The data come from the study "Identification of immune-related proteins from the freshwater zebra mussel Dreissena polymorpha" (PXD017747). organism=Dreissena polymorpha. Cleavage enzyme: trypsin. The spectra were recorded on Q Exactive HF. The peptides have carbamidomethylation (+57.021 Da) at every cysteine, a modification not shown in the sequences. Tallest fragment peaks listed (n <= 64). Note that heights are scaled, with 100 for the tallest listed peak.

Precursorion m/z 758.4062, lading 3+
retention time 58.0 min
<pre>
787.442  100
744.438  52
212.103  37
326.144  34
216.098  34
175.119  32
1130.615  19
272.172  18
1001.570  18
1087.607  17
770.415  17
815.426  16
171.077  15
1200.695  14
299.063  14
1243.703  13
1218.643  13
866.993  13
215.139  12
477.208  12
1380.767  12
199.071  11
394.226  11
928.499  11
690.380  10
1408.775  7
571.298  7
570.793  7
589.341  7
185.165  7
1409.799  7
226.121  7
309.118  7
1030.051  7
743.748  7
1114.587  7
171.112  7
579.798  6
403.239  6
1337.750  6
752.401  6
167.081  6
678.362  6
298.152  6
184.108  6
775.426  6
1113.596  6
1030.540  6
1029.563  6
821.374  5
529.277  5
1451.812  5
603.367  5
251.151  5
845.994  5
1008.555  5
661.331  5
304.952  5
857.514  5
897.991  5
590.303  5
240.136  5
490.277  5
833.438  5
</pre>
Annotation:
| m/z | ion |
|---|---|
| 175.119 | y1+ |
| 184.108 | int. NP-CO |
| 199.071 | b2-NH3+ |
| 212.103 | int. NP |
| 215.139 | int. TI |
| 216.098 | b2+ |
| 251.151 | int. HL |
| 326.144 | int. NPN |
| 394.226 | y7++ |
| 403.239 | y3+ |
| 490.277 | int. PALAH |
| 589.341 | y5+ |
| 690.380 | y6+ |
| 752.401 | precursor-H2O+++ |
| 770.415 | y7-NH3+ |
| 787.442 | y7+ |
| 866.993 | y16++ |
| 1001.570 | y9+ |
| 1029.563 | y19++ |
| 1113.596 | y10-NH3+ |
| 1130.615 | y10+ |
| 1243.703 | y11+ |
| 1380.767 | y12+ |
| 1451.812 | y13+ |
Best hit: TNPNNPALAHLETIPTSVGK[+43.0058]R, 85%
PTMs: carbamylation on K20 | Elemental formula: C97H161N31O32 | Explained intensity: 54% | Bond coverage: 12 of 20 | Protein's organism: Dreissena polymorpha